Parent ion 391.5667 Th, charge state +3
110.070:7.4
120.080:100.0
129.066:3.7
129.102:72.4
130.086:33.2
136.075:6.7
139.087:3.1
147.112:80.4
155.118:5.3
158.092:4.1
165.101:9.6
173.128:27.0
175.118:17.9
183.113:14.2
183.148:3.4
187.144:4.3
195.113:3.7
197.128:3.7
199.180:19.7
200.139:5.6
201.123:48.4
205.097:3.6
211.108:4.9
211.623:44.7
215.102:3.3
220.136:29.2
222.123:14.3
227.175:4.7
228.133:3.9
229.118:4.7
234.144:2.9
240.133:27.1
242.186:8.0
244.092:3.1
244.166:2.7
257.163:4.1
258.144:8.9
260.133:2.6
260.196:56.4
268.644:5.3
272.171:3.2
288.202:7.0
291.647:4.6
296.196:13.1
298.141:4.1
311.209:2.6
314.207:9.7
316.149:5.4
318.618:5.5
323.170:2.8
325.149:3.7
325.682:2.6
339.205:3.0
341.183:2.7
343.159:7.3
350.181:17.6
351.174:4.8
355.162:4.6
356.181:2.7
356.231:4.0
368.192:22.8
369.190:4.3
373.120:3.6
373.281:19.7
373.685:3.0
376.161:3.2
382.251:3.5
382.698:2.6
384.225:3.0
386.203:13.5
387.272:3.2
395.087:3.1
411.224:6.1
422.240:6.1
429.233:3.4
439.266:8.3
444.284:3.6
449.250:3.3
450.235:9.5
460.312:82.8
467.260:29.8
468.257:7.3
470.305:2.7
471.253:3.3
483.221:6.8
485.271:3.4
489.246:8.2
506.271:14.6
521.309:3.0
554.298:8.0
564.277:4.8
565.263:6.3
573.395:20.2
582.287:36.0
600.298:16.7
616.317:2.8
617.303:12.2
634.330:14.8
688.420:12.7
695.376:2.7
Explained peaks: 147.112: y1, 260.196: y2, 373.281: y3, 187.144: y3^2, 460.312: y4, 573.395: y5, 688.420: y6, 258.144: b2, 386.203: b3, 485.271: b4, 600.298: b5, 129.102: y1-H2O, 130.086: y1-NH3, 242.186: y2-H2O, 240.133: b2-H2O, 368.192: b3-H2O, 467.260: b4-H2O, 582.287: b5-H2O, 291.647: b5-H2O^2, 695.376: b6-H2O, 296.196: int(ISL-H2O), 298.141: int(DIS-H2O), 314.207: int(ISL), 316.149: int(DIS), 343.159: int(QVD), 356.231: int(KQV), 429.233: int(DISL), 471.253: int(KQVD)
Assignment: EKQVDISLIK - 99%
Precursor mass error: -2.5 ppm
Bonds covered: 8 of 9
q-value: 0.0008
Neutral mass: 1171.678 Da
Order not shown by the fragments: E1-K2

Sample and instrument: Enzyme used for proteolysis: trypsin. Fragmentation: HCD; instrument: Orbitrap Exploris 480.